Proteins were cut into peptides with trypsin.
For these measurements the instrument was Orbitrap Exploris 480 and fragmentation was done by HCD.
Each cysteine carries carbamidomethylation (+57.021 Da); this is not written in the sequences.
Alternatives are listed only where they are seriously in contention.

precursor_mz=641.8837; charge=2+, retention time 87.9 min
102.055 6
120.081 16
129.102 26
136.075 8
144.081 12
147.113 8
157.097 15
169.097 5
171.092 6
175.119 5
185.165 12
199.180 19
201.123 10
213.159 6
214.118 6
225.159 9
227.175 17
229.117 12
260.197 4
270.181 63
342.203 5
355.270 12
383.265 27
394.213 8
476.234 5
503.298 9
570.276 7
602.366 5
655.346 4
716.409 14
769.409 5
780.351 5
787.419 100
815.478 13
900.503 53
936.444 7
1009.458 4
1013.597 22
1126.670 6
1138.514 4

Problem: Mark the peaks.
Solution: y(1) (147.113) | y(4) (476.234) | y(7) (787.419) | y(7)(2+) (394.213) | y(8) (900.503) | y(10) (1126.670) | b(2) (157.097) | b(3) (270.181) | b(4) (383.265) | y(2)-17 (201.123) | y(7)-18 (769.409) | a(2) (129.102) | a(4) (355.270) | VL-28 internal (185.165) | LI-28 internal (199.180) | VL internal (213.159) | LI internal (227.175) | PTLEE internal (570.276) | Imm-E (102.055)

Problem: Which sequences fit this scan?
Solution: GVLILPTLEEAK
Match confidence: 0.99
Alternative assignments: none in contention

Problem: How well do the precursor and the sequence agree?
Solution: Theoretical m/z 641.8845; mass error -1.2 ppm.

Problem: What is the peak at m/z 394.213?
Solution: The peak at m/z 394.213 is y(7)(2+): the last 7 residues (PTLEEAK), charge 2+.

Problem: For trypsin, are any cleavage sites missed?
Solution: It has none.

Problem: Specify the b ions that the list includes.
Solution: b2, b3 and b4.